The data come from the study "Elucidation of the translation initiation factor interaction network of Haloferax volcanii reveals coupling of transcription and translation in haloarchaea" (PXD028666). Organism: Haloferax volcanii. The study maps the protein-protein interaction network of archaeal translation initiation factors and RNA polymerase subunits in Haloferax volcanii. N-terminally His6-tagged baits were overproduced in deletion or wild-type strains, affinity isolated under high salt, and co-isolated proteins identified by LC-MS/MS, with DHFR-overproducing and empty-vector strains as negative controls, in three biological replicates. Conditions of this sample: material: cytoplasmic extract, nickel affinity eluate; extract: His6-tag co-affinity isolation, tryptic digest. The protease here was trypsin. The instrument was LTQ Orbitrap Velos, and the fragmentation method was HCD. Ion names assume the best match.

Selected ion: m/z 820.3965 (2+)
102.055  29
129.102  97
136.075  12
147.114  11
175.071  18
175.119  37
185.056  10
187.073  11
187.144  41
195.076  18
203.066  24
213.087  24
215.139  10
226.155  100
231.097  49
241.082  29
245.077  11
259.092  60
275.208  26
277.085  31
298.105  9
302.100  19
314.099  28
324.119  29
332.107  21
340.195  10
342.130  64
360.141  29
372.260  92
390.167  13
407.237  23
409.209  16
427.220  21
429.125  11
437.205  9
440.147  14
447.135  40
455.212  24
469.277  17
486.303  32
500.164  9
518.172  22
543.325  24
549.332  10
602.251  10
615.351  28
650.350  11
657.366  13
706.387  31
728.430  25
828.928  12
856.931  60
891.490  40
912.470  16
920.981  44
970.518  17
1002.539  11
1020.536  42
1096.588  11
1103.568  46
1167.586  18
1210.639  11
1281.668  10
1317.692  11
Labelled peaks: 147.114 y1 +K, 275.208 y2 +K, 372.260 y3 +P, 486.303 y4 +N, 615.351 y5 +E, 728.430 y6 +L, 891.490 y7 +Y, 1020.536 y8 +E, 259.092 b2 +EE, 360.141 b3 +T, 129.102 y1-H2O, 469.277 y4-NH3, 1103.568 y9-CH4SO, 241.082 b2-H2O, 342.130 b3-H2O, 455.212 b4-H2O, 602.251 b5-H2O, 102.055 a1, 231.097 a2, 390.167 int LM(ox)E, 440.147 int M(ox)EY, 136.075 Imm-Y
Top candidate: EETLM(ox)EYLENPKK (confidence 0.99)
Chemical formula: C71H114N16O26S | Share of listed intensity explained: 46% | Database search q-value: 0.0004 | Precursor neutral mass: 1638.778 Da | Order not fixed by the main ion series: L4-M5